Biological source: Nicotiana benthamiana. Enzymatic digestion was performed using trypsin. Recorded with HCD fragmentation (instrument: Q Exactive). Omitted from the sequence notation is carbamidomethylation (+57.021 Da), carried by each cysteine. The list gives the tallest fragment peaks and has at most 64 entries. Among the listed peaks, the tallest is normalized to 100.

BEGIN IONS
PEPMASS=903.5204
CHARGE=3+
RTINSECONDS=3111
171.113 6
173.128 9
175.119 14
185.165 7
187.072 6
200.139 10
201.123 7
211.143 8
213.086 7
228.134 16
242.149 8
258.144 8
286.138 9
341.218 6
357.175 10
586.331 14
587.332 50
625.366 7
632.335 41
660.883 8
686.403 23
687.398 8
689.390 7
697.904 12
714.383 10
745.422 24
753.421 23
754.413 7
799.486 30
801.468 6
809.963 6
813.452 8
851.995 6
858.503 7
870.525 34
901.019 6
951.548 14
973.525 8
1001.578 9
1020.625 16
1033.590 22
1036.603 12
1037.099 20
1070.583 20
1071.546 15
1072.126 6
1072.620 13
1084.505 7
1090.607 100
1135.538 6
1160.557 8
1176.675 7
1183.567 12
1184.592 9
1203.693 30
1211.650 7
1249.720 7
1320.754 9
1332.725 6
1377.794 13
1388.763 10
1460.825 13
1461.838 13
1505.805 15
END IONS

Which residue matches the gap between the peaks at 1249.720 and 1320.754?
The match is alanine (A): gap 71.034, residue mass 71.037.

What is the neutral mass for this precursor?
Using (m/z − 1.00728) × 3, the mass is 2707.539 Da.

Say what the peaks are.
1090.607 [y10] | 587.332 [y5] | 870.525 [y8] | 799.486 [y7] | 1203.693 [y11] | 753.421 [b15(2+)] | 686.403 [y6] | 1033.590 [y9] | 1020.625 [b9] | 175.119 [y1] | 1377.794 [b14] | 1388.763 [y13] | 357.175 [b3] | 1320.754 [b13] | 173.128 [int. VT-CO] | 258.144 [int. VTG] | 660.883 [b13(2+)] | 242.149 [b2] | 625.366 [b12(2+)] | 213.086 [int. DP] | 201.123 [int. VT] | 1176.675 [y23(2+)] | 689.390 [b14(2+)] | 1249.720 [b12] | 171.113 [int. IG] | 809.963 [b16(2+)] | 801.468 [b16-NH3(2+)]

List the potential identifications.
(ac)-AKDPVRVLVTGAAGQIGYALVPMIAR (90%)